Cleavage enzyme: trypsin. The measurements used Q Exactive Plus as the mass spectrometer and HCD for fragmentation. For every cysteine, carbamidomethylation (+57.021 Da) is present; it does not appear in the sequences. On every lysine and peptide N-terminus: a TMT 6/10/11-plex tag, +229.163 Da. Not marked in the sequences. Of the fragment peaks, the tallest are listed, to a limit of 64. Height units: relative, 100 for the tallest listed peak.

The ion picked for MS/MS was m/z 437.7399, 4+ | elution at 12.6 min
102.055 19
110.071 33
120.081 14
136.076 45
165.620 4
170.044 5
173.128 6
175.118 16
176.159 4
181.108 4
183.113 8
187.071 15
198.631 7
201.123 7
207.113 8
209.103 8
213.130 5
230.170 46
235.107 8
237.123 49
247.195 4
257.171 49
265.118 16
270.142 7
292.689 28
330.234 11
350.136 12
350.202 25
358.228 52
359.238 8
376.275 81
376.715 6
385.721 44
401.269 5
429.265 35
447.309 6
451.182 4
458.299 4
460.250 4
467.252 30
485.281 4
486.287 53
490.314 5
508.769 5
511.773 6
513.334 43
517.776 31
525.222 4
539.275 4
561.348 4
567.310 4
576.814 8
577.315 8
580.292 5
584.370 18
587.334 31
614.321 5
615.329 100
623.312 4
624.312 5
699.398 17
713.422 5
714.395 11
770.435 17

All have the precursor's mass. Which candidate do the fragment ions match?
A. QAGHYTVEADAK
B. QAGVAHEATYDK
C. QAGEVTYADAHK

C: QAGEVTYADAHK. Matches (b and y ions) = 5 for A, 4 for B and 17 for C.

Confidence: 0.99
What each peak is:
376.275: y(1)
513.334: y(2)
257.171: y(2)++
584.370: y(3)
292.689: y(3)++
699.398: y(4)
350.202: y(4)++
770.435: y(5)
385.721: y(5)++
467.252: y(6)++
517.776: y(7)++
567.310: y(8)++
358.228: b(1)
429.265: b(2)
486.287: b(3)
615.329: b(4)
714.395: b(5)
376.715: y(5)-H2O++
508.769: y(7)-H2O++
623.312: y(9)-NH3++
330.234: a(1)
401.269: a(2)
587.334: a(4)
173.128: VT-CO internal
181.108: AH-CO internal
183.113: VT-H2O internal
187.071: GE internal
201.123: VT internal
207.113: YA-CO internal
209.103: AH internal
235.107: YA internal
237.123: TY-CO internal
265.118: TY internal
350.136: YAD internal
451.182: TYAD internal
102.055: imm E
110.071: imm H
136.076: imm Y
230.170: tag ion